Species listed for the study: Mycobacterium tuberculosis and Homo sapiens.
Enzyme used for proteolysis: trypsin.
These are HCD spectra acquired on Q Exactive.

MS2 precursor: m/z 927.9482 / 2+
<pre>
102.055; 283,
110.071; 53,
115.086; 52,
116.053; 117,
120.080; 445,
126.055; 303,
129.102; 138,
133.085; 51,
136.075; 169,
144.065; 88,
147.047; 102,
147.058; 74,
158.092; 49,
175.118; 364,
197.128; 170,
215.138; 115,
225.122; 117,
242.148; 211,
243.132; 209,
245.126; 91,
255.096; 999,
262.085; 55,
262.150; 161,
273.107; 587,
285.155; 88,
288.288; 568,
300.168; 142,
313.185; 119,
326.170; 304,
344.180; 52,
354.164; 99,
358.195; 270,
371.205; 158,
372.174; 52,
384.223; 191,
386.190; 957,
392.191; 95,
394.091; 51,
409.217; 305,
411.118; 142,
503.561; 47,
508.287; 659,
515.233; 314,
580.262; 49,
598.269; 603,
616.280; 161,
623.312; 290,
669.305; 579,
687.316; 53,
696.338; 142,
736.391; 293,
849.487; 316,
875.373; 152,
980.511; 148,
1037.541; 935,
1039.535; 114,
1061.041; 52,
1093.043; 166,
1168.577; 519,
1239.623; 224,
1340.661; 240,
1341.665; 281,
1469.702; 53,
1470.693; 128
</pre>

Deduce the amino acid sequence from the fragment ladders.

The precursor is at m/z 927.9482, its charge is 2+, and its neutral mass is 1853.882 Da.

Start at 19.018 (water plus a proton) and follow the y series from the C-terminus:
y1 175.118: +156.100 = R
y2 262.150: +87.032 = S
y3 409.217: +147.067 = F
y4 508.287: +99.070 = V
y5 623.312: +115.025 = D
y6 736.391: +113.079 = L/I
y7 849.487: +113.096 = L/I
y8 980.511: +131.024 = M
y9 1037.541: +57.030 = G
y10 1168.577: +131.036 = M
y11 1239.623: +71.046 = A
y12 1340.661: +101.038 = T
y13 1469.702: +129.041 = E
From the final y ion to the full peptide (MH+): 385.19 = a gap, not read here

The b series is read from the N-terminus and starts from a proton (1.007):
b1 144.065: +143.058 = T with the terminal +42.01
b2 273.107: +129.042 = E
b3 386.190: +113.083 = L/I
b4 515.233: +129.043 = E
b5 616.280: +101.047 = T
b6 687.316: +71.036 = A
b8 875.373: +188.057 = perhaps G + M (order unknown)

Assigned peptide (ac)-TELETAMGMIIDVFSR, theoretical mass 1853.890 Da. These steps cannot tell L from I.

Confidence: 99%
Peak assignments: 175.118: y_1, 262.150: y_2, 409.217: y_3, 508.287: y_4, 623.312: y_5, 736.391: y_6, 849.487: y_7, 980.511: y_8, 1037.541: y_9, 1168.577: y_10, 1239.623: y_11, 1340.661: y_12, 1469.702: y_13, 144.065: b_1, 273.107: b_2, 386.190: b_3, 515.233: b_4, 616.280: b_5, 687.316: b_6, 875.373: b_8, 158.092: y_1-NH3, 245.126: y_2-NH3, 392.191: y_3-NH3, 255.096: b_2-H2O, 598.269: b_5-H2O, 669.305: b_6-H2O, 358.195: a_3, 215.138: int EL-CO, 225.122: int EL-H2O, 243.132: int EL, 326.170: int LET-H2O, 344.180: int LET, 354.164: int ELE-H2O, 372.174: int ELE, 102.055: Imm-E, 120.080: Imm-F, 1341.665: y_12 iso1